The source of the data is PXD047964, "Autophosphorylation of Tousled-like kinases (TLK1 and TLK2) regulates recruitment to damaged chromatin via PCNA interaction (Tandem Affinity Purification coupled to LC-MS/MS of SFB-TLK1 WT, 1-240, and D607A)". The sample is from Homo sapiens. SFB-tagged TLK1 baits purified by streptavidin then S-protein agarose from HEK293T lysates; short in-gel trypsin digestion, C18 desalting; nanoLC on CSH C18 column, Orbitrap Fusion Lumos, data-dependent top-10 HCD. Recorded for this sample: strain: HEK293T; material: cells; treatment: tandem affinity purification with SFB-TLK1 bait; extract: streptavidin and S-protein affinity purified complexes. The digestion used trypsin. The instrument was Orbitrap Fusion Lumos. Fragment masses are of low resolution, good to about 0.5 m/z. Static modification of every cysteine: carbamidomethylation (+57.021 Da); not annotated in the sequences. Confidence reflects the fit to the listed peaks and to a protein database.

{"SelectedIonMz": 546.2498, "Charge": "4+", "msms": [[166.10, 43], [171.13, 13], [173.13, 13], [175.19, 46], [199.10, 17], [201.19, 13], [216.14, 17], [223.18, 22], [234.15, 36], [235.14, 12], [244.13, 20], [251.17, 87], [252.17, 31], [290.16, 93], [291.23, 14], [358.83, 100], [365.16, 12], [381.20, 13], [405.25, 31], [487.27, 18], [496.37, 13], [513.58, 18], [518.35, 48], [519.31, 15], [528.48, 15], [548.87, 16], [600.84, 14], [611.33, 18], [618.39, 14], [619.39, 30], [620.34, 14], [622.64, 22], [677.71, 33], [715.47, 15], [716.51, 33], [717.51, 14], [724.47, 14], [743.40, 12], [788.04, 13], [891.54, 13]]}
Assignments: 175.19 [y1] | 223.18 [a2] | 251.17 [b2] | 290.16 [y2] | 358.83 [y6++] | 365.16 [b3] | 405.25 [y3] | 487.27 [y12+++] | 518.35 [y4] | 519.31 [y4 isotope] | 548.87 [y9++] | 619.39 [y5] | 620.34 [y5 isotope] | 622.64 [y10++] | 716.51 [y6] | 717.51 [y6 isotope] | 724.47 [b6]
Best hit: IHNEDN[+0.9840]SQFKDHPTLN[+0.9840]DR
Probability: 65%
Lower-ranked matches: IHN[+0.9840]EDNSQFKDHPTLN[+0.9840]DR, 15%; IHNEDNSQ[+0.9840]FKDHPTLN[+0.9840]DR, 15%
Source protein: Serine/threonine-protein kinase tousled-like 2 (TLK2, Q86UE8)